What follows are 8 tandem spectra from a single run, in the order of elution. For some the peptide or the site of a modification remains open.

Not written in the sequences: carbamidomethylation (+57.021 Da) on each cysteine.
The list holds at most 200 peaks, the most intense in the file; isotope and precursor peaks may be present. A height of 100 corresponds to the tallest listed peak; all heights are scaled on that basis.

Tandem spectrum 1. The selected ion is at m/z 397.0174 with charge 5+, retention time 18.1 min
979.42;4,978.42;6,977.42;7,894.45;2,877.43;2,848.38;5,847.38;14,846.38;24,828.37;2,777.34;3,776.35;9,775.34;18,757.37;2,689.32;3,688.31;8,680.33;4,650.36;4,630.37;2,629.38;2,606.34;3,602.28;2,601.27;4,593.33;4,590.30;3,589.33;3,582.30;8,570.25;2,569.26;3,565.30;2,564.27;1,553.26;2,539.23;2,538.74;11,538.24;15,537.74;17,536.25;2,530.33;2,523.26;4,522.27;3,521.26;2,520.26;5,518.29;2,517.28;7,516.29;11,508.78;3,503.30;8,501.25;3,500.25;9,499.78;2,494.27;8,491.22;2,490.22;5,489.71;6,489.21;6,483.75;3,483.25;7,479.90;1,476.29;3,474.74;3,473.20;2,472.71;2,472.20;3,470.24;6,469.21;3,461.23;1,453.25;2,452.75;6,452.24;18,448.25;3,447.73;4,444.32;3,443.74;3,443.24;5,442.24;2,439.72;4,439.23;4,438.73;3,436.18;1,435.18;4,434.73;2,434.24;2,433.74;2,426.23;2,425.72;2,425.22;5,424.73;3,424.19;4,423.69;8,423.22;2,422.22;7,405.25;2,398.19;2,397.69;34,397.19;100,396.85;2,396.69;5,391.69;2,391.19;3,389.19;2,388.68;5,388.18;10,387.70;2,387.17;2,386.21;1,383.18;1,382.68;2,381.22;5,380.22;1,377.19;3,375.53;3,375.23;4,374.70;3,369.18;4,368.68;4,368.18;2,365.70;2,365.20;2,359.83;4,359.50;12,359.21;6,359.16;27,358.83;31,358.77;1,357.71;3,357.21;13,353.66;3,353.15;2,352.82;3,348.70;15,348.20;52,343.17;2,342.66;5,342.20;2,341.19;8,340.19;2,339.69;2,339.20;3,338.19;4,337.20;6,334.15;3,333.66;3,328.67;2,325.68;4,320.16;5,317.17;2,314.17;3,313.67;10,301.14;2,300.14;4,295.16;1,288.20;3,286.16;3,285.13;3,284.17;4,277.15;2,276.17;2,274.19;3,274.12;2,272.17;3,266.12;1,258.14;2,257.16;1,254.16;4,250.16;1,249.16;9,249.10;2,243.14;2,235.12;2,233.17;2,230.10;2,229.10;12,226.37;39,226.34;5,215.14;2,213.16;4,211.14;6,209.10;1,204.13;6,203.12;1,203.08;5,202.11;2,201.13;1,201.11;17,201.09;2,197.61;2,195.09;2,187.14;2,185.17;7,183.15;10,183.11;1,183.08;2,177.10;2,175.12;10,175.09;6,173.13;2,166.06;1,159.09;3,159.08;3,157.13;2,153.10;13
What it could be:
  QHSHPPPLALGSGLHAPHK, probability 0.90
Elemental formula: C89H137N29O23
Peak assignments: y2 284.17, y3 381.22, y5 589.33, y5^2 295.16, y7^2 380.22, y9^2 452.24, y10^2 508.78, b2 266.12, b3 353.15, b6^2 342.66, b7^2 391.19, b8 894.45, b8^2 447.73, b9^2 483.25, y9-H2O^2 443.24, y10-H2O^2 499.78, b2-NH3 249.10, b4-H2O 472.20, b5-H2O 569.26, b5-NH3 570.25, b5-H2O^2 285.13, b6-H2O^2 333.66, b6-NH3^2 334.15, b7-NH3^2 382.68, b8-NH3 877.43, b8-H2O^2 438.73, b8-NH3^2 439.23, b9-NH3^2 474.74, b6^2 M+1 343.17, b7-NH3^2 M+1 383.18, b7^2 M+1 391.69, y9-H2O^2 M+1 443.74, y9^2 M+1 452.75, y9^2 M+2 453.25, b9^2 M+1 483.75
Probably co-isolated: LPMASSMEHGK/3 at m/z 396.52, with y2 204.13, b2 211.14, y3 341.19, y6 688.31, y7 775.34, y8 846.38, y9 977.42

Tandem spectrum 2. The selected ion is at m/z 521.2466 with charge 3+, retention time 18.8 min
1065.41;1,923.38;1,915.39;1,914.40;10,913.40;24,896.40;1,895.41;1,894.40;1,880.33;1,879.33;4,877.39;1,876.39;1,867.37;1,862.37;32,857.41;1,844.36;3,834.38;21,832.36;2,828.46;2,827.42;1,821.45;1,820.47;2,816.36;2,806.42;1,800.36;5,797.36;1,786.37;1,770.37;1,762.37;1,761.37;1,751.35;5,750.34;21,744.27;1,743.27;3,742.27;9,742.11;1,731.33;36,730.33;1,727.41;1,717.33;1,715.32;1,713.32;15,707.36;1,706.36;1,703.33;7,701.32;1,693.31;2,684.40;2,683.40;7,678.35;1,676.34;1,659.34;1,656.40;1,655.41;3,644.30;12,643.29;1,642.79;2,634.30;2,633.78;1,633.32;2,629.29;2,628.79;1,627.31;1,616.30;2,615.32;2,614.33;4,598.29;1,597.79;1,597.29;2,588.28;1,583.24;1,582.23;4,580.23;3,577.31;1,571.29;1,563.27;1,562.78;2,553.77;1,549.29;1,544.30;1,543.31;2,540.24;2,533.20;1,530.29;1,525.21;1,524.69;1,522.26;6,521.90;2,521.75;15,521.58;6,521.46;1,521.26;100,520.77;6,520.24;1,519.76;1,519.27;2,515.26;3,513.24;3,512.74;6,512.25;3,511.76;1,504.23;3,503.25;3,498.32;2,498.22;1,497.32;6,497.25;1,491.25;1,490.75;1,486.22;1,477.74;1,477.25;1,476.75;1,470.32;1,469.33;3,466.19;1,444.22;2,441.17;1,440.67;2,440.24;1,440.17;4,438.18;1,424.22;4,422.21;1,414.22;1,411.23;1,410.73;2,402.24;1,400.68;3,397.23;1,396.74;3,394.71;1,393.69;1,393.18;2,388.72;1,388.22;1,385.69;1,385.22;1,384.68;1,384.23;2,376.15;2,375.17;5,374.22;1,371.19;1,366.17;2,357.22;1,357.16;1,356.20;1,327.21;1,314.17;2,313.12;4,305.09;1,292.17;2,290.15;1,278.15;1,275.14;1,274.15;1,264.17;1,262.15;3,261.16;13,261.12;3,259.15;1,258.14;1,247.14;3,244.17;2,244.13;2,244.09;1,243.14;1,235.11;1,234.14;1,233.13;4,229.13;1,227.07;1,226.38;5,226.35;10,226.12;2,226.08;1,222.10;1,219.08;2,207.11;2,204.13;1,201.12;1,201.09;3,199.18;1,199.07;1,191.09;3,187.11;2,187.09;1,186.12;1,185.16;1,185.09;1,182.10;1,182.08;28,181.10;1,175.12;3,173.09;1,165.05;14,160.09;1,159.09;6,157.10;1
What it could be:
  RAVGIWHCGSCMK, probability 0.90
Elemental formula: C65H104N22O17S3
Peak assignments: y2 278.15, y3 438.18, y4 525.21, y5 582.23, y6 742.27, y7 879.33, y7^2 440.17, y8 1065.41, y8^2 533.20, b3 327.21, b4 384.23, b5 497.32, b6 683.40, b7 820.47, b7^2 410.73, b8^2 490.75, b9^2 519.27, b10^2 562.78, b11^2 642.79, y2-NH3 261.12, y8-NH3^2 524.69, b10-H2O^2 553.77, b11-H2O^2 633.78, a5 469.33, a6 655.41, imm(W) 159.09, imm(W) M+1 160.09, b7^2 M+1 411.23, y7^2 M+1 440.67, y7^2 M+2 441.17, b8^2 M+1 491.25, b5 M+1 498.32, y5 M+1 583.24, b11^2 M+1 643.29, b6 M+1 684.40, y6 M+1 743.27, y6 M+2 744.27, y7 M+1 880.33
Probably co-isolated: KYGLNMCR/2 at m/z 521.25, with y1 175.12, b2 292.17, y4 580.23, b6 707.36, y6 750.34, y7 913.40

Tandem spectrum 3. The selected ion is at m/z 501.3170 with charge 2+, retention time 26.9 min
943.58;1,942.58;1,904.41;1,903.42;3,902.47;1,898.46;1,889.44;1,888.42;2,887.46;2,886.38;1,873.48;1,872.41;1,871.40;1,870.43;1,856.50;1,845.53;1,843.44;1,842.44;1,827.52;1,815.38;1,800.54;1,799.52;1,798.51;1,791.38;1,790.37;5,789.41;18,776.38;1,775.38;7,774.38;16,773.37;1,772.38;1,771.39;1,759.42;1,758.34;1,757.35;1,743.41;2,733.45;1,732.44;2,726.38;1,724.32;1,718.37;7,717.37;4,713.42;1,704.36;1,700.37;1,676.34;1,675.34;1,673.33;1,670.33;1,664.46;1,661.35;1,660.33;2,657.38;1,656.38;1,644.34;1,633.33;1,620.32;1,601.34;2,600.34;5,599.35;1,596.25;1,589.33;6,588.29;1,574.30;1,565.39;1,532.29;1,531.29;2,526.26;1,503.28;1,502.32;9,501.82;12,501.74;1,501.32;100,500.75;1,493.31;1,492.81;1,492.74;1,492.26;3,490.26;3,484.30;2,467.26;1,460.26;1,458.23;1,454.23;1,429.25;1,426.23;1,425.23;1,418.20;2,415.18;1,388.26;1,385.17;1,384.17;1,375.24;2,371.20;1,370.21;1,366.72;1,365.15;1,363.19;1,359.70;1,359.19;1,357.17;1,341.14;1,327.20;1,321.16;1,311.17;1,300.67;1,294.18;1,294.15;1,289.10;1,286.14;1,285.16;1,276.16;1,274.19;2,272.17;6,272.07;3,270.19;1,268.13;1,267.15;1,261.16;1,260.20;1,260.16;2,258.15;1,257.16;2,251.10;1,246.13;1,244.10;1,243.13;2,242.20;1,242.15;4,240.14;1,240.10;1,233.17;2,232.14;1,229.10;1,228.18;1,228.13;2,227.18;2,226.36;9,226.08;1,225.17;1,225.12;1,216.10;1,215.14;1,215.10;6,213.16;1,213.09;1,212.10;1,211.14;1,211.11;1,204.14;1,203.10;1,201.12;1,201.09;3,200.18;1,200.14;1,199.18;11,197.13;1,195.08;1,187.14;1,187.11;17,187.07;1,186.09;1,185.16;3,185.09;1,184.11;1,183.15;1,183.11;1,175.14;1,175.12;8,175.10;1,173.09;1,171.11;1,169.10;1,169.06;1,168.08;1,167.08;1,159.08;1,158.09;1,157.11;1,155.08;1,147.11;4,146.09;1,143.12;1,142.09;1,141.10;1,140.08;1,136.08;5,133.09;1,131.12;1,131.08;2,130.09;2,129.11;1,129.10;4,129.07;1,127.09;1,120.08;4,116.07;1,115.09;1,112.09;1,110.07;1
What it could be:
  RIPVVVYR, probability 0.90
Elemental formula: C47H80N14O10
Peak assignments: y1 175.12, y6 732.44, y6^2 366.72, y7 845.53, b2 270.19, b5 565.39, b6 664.46, b7 827.52, y1-H2O 157.11, y1-NH3 158.09, y2-NH3 321.16, b5-H2O^2 274.19, a1 129.11, a2 242.20, a7 799.52, p-NH3^2 492.81, p^2 501.32, imm(R-NH3) 112.09, imm(Y) 136.08, p-NH3^2 M+1 493.31, p^2 M+1 501.82, y6 M+1 733.45
Probably co-isolated: DVAEVDTVR/2 at m/z 502.26, with b2 215.10, b3 286.14, y3 375.24, b4 415.18, y4 490.26, y5 589.33, y6 718.37

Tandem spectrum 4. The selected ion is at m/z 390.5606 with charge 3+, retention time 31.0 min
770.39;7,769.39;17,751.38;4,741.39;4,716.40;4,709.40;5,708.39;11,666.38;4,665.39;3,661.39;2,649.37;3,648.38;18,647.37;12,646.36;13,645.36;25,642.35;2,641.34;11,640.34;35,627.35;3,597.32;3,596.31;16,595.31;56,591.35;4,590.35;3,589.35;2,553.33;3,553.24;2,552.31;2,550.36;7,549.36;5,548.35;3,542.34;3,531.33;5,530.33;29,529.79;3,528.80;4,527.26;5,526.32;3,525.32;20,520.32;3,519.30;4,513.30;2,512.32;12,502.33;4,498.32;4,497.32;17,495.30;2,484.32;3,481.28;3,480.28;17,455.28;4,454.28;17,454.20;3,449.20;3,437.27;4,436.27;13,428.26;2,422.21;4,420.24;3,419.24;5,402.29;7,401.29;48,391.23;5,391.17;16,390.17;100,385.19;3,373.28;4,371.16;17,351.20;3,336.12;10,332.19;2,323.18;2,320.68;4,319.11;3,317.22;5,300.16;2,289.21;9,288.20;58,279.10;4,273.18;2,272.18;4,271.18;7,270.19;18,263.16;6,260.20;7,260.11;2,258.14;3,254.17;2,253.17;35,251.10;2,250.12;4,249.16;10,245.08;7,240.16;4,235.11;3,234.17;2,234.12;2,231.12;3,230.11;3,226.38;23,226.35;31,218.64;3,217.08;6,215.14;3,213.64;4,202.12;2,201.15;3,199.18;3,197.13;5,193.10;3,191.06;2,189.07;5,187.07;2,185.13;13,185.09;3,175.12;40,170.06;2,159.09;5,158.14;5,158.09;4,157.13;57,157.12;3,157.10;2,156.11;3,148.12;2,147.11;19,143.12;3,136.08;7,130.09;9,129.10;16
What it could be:
  LRPSADELLR, probability 0.99
Elemental formula: C50H88N16O16
Peak assignments: y1 175.12, y2 288.20, y3 401.29, y3^2 201.15, y4 530.33, y5 645.36, y5^2 323.18, y6 716.40, y9^2 528.80, b2 270.19, b4 454.28, b5 525.32, b5^2 263.16, b6 640.34, b6^2 320.68, b7 769.39, b7^2 385.19, y1-NH3 158.09, y2-NH3 271.18, y4-H2O 512.32, y4-NH3 513.30, y5-H2O 627.35, b2-NH3 253.17, b4-H2O 436.27, b4-H2O^2 218.64, b7-H2O 751.38, a5 497.32, a7 741.39, int(PS-CO) 157.10, int(PS) 185.09, int(AD) 187.07, int(DE-CO) 217.08, int(DE) 245.08, int(PSAD) 371.16, b2-NH3 M+1 254.17, y2 M+1 289.21, y3 M+1 402.29, b4-H2O M+1 437.27, b4 M+1 455.28, b5 M+1 526.32, y4 M+1 531.33, b6 M+1 641.34, b6 M+2 642.35, y5 M+1 646.36, b7 M+1 770.39
Probably co-isolated: ALDYGLK/2 at m/z 390.22, with y1 147.11, b2 185.13, y2 260.20, b3 300.16, y3 317.22, y4 480.28, y5 595.31, y6 708.39

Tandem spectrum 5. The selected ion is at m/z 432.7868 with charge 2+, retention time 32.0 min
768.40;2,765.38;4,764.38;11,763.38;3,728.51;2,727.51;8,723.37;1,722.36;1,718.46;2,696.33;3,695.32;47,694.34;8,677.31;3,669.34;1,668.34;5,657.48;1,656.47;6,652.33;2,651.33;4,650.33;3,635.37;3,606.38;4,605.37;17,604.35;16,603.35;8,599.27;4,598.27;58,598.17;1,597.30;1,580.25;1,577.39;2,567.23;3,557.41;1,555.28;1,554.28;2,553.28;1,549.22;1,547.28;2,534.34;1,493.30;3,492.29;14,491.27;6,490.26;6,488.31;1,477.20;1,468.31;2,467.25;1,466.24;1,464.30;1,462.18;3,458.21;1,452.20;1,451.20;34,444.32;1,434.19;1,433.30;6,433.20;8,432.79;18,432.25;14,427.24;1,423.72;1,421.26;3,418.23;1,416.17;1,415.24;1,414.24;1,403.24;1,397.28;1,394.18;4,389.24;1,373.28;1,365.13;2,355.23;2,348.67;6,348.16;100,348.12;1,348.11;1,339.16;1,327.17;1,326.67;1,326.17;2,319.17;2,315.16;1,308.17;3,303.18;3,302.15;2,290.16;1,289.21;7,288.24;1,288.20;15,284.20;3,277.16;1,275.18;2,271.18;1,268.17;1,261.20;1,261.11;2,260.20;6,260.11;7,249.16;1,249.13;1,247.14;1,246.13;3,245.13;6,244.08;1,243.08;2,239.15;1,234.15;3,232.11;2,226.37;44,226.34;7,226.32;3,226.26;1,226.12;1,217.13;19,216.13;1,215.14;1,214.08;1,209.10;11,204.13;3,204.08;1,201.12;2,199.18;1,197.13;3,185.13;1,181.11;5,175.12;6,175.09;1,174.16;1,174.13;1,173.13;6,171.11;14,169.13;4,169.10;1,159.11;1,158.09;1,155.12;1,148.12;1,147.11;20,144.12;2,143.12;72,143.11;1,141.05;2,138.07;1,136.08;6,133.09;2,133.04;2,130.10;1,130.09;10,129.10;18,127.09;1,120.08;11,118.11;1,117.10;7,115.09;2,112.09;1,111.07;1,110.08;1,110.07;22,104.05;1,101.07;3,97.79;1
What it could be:
  HAVLALLK, probability 0.99
Elemental formula: C41H73N11O9
Peak assignments: y1 147.11, y2 260.20, y3 373.28, y4 444.32, y5 557.41, y6 656.47, y7 727.51, b2 209.10, b3 308.17, b4 421.26, b5 492.29, b6 605.37, b7 718.46, y1-H2O 129.10, y1-NH3 130.09, b3-H2O 290.16, a2 181.11, a5 464.30, p^2 432.79, imm(H) 110.07, imm(H) M+1 111.07, y1 M+1 148.12, y2 M+1 261.20, b5 M+1 493.30, b6 M+1 606.38, y6 M+1 657.48, y7 M+1 728.51
Probably co-isolated: GLPFGCSK/2 at m/z 433.22, with b2 171.11, y2 234.15, b3 268.17, y3 394.18, b4 415.24, y4 451.20, y5 598.27, y6 695.32

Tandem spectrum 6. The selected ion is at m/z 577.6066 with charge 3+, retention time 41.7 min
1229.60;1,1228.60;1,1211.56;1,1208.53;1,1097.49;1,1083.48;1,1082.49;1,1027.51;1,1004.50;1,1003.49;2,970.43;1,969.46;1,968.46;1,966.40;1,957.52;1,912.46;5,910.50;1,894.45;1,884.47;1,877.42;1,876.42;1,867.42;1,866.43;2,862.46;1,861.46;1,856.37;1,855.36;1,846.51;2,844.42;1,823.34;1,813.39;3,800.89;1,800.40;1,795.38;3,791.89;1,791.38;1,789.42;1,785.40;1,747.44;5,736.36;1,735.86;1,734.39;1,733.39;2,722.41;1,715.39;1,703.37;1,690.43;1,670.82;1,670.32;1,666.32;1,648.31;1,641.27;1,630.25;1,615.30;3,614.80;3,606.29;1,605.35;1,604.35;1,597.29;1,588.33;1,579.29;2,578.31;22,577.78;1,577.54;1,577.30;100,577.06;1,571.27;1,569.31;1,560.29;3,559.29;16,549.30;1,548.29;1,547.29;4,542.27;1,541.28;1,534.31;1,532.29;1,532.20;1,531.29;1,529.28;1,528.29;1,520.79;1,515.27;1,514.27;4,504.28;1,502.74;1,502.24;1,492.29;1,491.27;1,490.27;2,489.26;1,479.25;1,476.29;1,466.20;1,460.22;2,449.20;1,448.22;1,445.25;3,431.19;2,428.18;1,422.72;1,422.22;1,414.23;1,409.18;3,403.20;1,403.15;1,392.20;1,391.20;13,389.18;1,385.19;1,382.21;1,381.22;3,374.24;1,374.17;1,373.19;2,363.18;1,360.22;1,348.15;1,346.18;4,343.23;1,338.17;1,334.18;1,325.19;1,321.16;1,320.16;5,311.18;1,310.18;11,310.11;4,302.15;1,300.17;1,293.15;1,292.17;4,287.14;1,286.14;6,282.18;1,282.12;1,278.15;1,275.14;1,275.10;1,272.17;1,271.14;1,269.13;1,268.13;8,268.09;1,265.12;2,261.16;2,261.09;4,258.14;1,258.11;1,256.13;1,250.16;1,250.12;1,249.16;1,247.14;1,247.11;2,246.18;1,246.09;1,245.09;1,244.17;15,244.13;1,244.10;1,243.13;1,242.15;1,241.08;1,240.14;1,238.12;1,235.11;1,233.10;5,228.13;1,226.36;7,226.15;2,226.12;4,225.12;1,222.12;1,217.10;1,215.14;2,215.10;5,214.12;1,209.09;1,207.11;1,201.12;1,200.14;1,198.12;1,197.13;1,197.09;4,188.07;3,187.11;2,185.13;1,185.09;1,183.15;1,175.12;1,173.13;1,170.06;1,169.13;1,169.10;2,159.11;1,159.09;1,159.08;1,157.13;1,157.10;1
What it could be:
  MELEPQHYDVDINK, probability 0.90
Elemental formula: C75H115N19O26S
Peak assignments: y2 261.16, y3 374.24, y4 489.26, y5 588.33, y6 703.37, y7 866.43, y8 1003.49, y8^2 502.24, y10 1228.60, y10^2 614.80, y12^2 735.86, y13^2 800.40, b2 261.09, b3 374.17, y2-NH3 244.13, y10-NH3 1211.56, y10-NH3^2 606.29, y11-H2O^2 670.32, y13-H2O^2 791.38, a2 233.10, a3 346.18, y8^2 M+1 502.74, y10^2 M+1 615.30, y11-H2O^2 M+1 670.82, y12^2 M+1 736.36, y8 M+1 1004.50, y10 M+1 1229.60

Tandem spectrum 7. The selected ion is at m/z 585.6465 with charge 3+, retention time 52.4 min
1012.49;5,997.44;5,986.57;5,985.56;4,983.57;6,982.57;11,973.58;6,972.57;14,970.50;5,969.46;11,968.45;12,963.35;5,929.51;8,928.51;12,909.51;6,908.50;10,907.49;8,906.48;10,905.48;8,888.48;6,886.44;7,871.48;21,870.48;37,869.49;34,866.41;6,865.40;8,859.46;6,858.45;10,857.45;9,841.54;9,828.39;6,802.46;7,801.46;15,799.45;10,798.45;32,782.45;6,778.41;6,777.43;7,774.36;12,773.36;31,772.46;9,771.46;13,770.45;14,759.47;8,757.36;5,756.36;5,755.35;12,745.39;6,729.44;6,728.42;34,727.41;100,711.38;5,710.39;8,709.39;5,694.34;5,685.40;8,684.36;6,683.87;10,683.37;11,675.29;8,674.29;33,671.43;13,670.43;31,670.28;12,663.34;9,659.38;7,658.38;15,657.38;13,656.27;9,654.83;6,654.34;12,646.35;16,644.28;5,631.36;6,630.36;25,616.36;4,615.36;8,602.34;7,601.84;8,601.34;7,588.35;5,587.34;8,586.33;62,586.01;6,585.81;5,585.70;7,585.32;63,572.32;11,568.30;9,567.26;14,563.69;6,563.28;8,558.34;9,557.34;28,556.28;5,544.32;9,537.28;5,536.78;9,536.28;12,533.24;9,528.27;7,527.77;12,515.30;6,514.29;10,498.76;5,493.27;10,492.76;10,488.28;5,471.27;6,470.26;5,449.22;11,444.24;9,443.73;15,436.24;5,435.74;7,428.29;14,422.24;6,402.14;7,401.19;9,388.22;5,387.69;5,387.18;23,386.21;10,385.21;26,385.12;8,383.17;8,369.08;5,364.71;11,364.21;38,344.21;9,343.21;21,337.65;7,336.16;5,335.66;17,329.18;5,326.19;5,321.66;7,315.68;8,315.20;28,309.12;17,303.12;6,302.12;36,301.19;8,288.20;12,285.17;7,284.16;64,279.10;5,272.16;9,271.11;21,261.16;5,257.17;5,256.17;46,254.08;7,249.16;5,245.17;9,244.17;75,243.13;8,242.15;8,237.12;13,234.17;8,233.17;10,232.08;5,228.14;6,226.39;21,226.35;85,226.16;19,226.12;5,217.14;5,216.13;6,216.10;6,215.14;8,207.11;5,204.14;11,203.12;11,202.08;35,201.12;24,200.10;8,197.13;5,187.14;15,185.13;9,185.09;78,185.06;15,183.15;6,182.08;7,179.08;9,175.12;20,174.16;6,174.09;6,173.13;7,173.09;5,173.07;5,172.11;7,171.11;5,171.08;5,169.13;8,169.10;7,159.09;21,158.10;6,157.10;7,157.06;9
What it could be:
  CAATAAAGVLAAPPALSSR, probability 0.90
Elemental formula: C74H127N23O24S
Peak assignments: y1 175.12, y6 630.36, y6^2 315.68, y7 727.41, y7^2 364.21, y8 798.45, y9 869.49, y10 982.57, b2 232.08, b3 303.12, b8 674.29, b9 773.36, b10 886.44, y5-H2O 515.30, b9-H2O 755.35, a10 858.45, int(AAG) 200.10, int(AGV) 228.14, int(LAA) 256.17, int(ALS) 272.16, int(LAA) M+1 257.17, y7^2 M+1 364.71, y6 M+1 631.36, b8 M+1 675.29, y7 M+1 728.42, b9 M+1 774.36, y8 M+1 799.45, a10 M+1 859.46, y10 M+1 983.57

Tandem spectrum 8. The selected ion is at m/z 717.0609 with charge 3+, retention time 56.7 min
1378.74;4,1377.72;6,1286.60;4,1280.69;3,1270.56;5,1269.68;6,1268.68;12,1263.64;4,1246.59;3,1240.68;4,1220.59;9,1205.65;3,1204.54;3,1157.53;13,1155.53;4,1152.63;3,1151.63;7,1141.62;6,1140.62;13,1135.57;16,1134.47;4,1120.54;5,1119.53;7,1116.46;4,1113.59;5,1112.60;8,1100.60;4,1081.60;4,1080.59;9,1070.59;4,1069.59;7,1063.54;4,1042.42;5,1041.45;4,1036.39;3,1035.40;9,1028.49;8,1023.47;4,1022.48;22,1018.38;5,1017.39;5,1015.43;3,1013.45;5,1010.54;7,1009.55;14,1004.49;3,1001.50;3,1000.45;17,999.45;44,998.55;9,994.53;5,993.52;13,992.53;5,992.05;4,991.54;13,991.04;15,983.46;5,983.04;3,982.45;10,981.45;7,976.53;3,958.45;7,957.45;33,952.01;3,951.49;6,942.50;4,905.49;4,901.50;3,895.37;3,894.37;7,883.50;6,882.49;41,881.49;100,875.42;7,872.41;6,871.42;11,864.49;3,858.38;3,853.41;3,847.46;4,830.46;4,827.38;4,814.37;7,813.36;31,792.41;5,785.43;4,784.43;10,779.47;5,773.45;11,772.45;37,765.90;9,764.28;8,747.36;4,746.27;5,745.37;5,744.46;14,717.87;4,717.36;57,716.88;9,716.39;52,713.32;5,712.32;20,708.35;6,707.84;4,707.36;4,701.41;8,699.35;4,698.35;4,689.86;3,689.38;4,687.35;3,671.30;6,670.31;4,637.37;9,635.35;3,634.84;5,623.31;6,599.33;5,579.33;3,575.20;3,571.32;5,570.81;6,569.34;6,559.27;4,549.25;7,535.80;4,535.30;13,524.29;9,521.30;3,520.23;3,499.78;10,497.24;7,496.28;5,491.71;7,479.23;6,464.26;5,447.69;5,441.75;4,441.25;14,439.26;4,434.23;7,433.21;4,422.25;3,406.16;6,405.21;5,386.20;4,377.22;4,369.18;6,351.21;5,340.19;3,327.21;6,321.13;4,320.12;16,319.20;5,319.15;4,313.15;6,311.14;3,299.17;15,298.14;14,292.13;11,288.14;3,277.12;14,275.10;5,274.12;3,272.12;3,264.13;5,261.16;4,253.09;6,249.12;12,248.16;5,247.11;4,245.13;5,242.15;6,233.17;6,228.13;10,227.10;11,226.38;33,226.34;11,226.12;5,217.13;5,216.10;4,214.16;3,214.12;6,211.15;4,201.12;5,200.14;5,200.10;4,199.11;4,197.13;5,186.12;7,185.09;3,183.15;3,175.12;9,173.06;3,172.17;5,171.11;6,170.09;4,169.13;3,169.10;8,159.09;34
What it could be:
  QLLTGPRDGAAGQGPGRGLTAR, probability 0.60
Peak assignments: y1 175.12, y11 1069.59, y11^2 535.30, y12 1140.62, y12^2 570.81, y14 1268.68, y14^2 634.84, y18^2 847.46, b2 242.15, b8 881.49, b8^2 441.25, b10 1009.55, b11 1080.59, b4-NH3 439.26, b5-NH3 496.28, b10-NH3 992.53, b11-NH3 1063.54, a2 214.16, int(GAA) 200.10, b8^2 M+1 441.75, y11^2 M+1 535.80, y12^2 M+1 571.32, y14^2 M+1 635.35, b8 M+1 882.49, b8 M+2 883.50, y11 M+1 1070.59, b11 M+1 1081.60, y12 M+1 1141.62, y14 M+1 1269.68
Probably co-isolated: FEEAPDYMYLR/2 at m/z 717.33, with b2 277.12, b3 406.16, y5 745.37, y7 957.45, y8 1028.49, y9 1157.53

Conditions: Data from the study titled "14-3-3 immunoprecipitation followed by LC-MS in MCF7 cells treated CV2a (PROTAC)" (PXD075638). Sample origin: Homo sapiens. Pan-14-3-3 antibody immunoprecipitation from 1 mg lysate on protein A/G magnetic beads, on-bead trypsin digestion, C18 desalting; nanoLC C18 50 cm, 68 min gradient, Orbitrap Exploris 480, DDA HCD positive mode. Protease: trypsin. The instrument in this experiment was Orbitrap Exploris 480; ions were fragmented by HCD.